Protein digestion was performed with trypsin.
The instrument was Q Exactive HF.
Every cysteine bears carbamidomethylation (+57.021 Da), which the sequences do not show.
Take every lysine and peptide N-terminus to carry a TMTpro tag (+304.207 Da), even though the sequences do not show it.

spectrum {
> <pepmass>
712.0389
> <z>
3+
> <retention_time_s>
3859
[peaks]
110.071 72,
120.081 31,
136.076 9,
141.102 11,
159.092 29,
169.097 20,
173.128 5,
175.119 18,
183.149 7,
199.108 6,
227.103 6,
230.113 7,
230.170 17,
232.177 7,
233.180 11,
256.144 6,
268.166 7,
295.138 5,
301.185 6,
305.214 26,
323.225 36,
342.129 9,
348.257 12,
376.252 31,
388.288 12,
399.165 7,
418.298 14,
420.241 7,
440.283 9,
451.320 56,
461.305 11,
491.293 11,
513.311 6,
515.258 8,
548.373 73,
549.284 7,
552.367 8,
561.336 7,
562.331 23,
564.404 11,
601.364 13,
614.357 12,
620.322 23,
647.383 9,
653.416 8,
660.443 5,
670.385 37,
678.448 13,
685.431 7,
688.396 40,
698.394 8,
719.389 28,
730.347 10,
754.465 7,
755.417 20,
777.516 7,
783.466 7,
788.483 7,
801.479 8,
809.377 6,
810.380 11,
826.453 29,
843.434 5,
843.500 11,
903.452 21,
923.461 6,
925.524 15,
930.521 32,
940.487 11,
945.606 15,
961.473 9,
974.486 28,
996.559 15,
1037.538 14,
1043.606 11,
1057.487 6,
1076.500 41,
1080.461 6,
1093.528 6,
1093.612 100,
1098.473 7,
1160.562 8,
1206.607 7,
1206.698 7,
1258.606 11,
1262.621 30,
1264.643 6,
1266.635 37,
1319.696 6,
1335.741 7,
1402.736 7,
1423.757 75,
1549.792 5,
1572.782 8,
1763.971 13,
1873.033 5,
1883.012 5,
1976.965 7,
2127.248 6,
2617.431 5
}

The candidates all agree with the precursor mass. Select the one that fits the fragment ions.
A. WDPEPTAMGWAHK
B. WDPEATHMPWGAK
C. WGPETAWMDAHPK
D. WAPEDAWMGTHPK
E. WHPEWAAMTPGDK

Choose D, WAPEDAWMGTHPK.

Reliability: 99%
Assignments:
110.07,Imm-H
159.09,Imm-W
305.21,intact tag
342.13,internal-PED
451.32,y1
491.29,b1
548.37,y2
562.33,b2
685.43,y3
843.50,y5
903.45,b5
974.49,b6
1160.56,b7
1572.78,y11